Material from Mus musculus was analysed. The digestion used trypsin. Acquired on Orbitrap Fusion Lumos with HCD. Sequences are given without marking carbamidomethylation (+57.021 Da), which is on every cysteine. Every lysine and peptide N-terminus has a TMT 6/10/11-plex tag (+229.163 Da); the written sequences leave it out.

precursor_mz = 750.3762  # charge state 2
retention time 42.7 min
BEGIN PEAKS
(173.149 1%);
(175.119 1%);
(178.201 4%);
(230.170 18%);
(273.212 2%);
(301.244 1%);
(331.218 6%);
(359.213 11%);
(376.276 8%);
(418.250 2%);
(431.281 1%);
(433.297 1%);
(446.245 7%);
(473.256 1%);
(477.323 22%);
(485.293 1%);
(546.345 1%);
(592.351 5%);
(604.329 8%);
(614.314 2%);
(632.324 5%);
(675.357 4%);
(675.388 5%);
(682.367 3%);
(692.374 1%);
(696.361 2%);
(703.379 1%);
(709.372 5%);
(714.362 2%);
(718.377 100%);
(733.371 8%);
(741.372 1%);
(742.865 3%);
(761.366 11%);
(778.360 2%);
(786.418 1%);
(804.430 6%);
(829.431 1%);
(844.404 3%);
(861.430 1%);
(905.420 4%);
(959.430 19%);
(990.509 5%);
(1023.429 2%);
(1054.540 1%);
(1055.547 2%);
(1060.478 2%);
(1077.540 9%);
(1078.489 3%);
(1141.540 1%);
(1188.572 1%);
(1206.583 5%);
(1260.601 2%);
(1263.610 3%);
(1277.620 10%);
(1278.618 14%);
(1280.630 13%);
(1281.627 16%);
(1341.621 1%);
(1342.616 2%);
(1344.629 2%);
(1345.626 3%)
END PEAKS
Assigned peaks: 376.276: y1, 477.323: y2, 592.351: y3, 1141.540: y7, 359.213: b1, 446.245: b2, 632.324: b3, 761.366: b4, 1023.429: b6, 675.388: y4-CH4SO, 804.430: y5-CH4SO, 990.509: y6-CH4SO, 1077.540: y7-CH4SO, 614.314: b3-H2O, 844.404: b5-CH4SO, 959.430: b6-CH4SO, 1060.478: b7-CH4SO, 331.218: a1, 418.250: a2, 604.329: a3, 733.371: a4, 718.377: prec-CH4SO²⁺, 741.372: prec-H2O²⁺, 230.170: whole tag
Rank 1: ESWEM(ox)DTK (prob. 99%)
Share of listed intensity explained: 68%
Species: Mus musculus
Probably mixed in: ENM(ox)ASLQSSPQHQELFR (3+), giving 175.119: y1, 473.256: b2, 692.374: y5, 778.360: b5, 829.431: y6, 1054.540: y8